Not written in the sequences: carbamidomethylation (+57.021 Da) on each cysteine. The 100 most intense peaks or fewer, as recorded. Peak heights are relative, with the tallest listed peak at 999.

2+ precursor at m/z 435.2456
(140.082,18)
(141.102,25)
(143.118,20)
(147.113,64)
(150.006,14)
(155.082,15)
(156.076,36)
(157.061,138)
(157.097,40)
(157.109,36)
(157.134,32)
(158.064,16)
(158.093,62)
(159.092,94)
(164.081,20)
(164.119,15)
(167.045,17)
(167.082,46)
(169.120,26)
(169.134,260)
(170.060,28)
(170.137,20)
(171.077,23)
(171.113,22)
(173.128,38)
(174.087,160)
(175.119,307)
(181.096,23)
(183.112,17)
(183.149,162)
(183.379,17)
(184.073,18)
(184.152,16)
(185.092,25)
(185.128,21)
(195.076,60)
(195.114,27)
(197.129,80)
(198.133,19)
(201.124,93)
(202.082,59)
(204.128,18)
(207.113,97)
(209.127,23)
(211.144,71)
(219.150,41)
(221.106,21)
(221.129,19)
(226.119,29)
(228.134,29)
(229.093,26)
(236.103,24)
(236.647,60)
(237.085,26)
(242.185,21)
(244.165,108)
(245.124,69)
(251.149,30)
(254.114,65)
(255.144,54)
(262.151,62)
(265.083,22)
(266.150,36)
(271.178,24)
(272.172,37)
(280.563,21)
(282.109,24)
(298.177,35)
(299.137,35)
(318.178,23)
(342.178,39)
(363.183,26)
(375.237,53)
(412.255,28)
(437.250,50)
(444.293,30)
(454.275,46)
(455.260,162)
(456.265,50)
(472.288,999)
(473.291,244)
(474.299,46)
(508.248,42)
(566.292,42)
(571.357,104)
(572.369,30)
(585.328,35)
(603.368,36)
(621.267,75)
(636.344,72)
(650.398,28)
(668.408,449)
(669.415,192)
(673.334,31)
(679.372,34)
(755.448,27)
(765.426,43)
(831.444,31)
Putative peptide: NSPVPISR - confident, 99%
Formula: C37H64N12O12 | Precursor error: -0.0 ppm | Bond coverage: 7 of 7 | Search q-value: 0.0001
Peak assignments: 157.097 = int. SP-CO; 157.109 = y1-H2O; 158.093 = y1-NH3; 167.082 = int. SP-H2O; 169.134 = int. PV-CO; 170.137 = int. PV-CO isotope; 173.128 = int. IS-CO; 174.087 = a2; 175.119 = y1; 183.112 = int. IS-H2O; 183.149 = int. PI-CO; 184.073 = b2-H2O; 184.152 = int. PI-CO isotope; 185.092 = int. SP; 197.129 = int. PV; 198.133 = int. PV isotope; 201.124 = int. IS; 202.082 = b2; 211.144 = int. PI; 228.134 = y4-NH3++; 236.647 = y4++; 245.124 = y2-NH3; 262.151 = y2; 282.109 = b3-NH3; 298.177 = int. PIS; 299.137 = b3; 375.237 = y3; 454.275 = y4-H2O; 455.260 = y4-NH3; 456.265 = y4-NH3 isotope; 472.288 = y4; 473.291 = y4 isotope; 571.357 = y5; 650.398 = y6-H2O; 668.408 = y6; 669.415 = y6 isotope; 755.448 = y7

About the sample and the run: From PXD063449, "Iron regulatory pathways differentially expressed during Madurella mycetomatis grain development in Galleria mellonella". Sample from Madurella mycetomatis. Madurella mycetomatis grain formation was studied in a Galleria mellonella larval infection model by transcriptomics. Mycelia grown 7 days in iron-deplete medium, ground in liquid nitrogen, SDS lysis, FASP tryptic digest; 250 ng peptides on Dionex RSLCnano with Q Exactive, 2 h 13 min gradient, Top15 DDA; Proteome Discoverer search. Recorded for this sample: strain: MM55; material: mycelia; treatment: iron limitation; time: 7 days; medium: iron-deplete yeast nitrogen base with glucose and glutamine, pH 6.5; extract: SDS lysate, FASP tryptic digest. Protein cleavage by trypsin. Run on Q Exactive, fragmented with HCD.